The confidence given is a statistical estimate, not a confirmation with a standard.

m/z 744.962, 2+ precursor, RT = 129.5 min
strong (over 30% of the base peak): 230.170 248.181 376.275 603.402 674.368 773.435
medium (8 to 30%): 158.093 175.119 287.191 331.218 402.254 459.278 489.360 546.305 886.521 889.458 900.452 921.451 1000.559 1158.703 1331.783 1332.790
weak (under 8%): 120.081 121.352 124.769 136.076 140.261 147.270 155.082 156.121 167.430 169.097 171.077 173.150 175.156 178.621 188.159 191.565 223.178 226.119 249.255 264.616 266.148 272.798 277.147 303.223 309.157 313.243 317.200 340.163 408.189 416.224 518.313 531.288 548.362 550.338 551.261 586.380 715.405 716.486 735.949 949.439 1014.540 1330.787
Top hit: [+229.1629]-TAGSQVINLK[+229.1629] 99%
Modified residues: a TMT 6/10/11-plex tag on the N-terminus and a TMT 6/10/11-plex tag on K10 | Share of listed intensity explained: 57% | Bond coverage: 9 of 9 | Observed mass: 1487.909 Da | Residues whose order the peaks leave open: none
Interpreted peaks:
376.275,y1
489.360,y2
603.402,y3
716.486,y4
1158.703,y9
331.218,b1
402.254,b2
459.278,b3
546.305,b4
674.368,b5
773.435,b6
886.521,b7
1000.559,b8
586.380,y3-NH3
303.223,a1
518.313,a4
735.949,parent-H2O++
230.170,intact tag

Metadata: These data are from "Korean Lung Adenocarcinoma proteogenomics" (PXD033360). Sample source (organism): Homo sapiens. Experimental condition: material: lung tissue; clinical group: never-smoker lung adenocarcinoma without EGFR or ALK alteration; extract: tryptic peptides, high-pH reversed-phase fraction, global proteome; fraction: 12. Peptides were produced with trypsin as the protease. Run on Q Exactive, fragmented with HCD.